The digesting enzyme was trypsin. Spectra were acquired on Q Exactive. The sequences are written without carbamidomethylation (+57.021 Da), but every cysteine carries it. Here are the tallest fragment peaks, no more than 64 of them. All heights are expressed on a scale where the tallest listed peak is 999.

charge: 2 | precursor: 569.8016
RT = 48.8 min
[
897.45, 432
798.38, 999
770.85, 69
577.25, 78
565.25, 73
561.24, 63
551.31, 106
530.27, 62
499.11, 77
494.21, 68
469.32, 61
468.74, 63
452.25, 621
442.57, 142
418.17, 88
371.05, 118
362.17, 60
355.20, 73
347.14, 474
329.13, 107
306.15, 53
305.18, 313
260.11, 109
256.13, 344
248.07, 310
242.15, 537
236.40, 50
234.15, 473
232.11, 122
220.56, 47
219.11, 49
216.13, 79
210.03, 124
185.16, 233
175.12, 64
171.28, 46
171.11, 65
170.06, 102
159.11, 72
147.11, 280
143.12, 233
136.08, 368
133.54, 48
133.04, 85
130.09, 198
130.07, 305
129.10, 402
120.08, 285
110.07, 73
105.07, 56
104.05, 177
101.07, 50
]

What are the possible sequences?
AGIVSCVFASK (prob. 99%)

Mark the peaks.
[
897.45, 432 y8
798.38, 999 y7
770.85, 69 unassigned
577.25, 78 unassigned
565.25, 73 unassigned
561.24, 63 unassigned
551.31, 106 y5
530.27, 62 unassigned
499.11, 77 unassigned
494.21, 68 internal-SCVF
469.32, 61 unassigned
468.74, 63 unassigned
452.25, 621 y4
442.57, 142 unassigned
418.17, 88 unassigned
371.05, 118 unassigned
362.17, 60 unassigned
355.20, 73 unassigned
347.14, 474 internal-VSC
329.13, 107 internal-VSC-18
306.15, 53 internal-FAS
305.18, 313 y3
260.11, 109 internal-CV
256.13, 344 unassigned
248.07, 310 internal-SC
242.15, 537 b3
236.40, 50 unassigned
234.15, 473 y2
232.11, 122 internal-CV-28
220.56, 47 unassigned
219.11, 49 internal-FA
216.13, 79 y2-18
210.03, 124 unassigned
185.16, 233 unassigned
175.12, 64 unassigned
171.28, 46 unassigned
171.11, 65 internal-GI
170.06, 102 unassigned
159.11, 72 unassigned
147.11, 280 y1
143.12, 233 internal-GI-28
136.08, 368 unassigned
133.54, 48 unassigned
133.04, 85 C(cam) immonium
130.09, 198 y1-17
130.07, 305 unassigned
129.10, 402 y1-18
120.08, 285 F immonium
110.07, 73 unassigned
105.07, 56 unassigned
104.05, 177 unassigned
101.07, 50 a2
]

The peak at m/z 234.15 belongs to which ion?
The ion observed at m/z 234.15 is y2. It represents the last 2 residues (SK), charge 1+.

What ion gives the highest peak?
What appears at m/z 798.38 is y7, namely the last 7 residues (SCVFASK), charge 1+.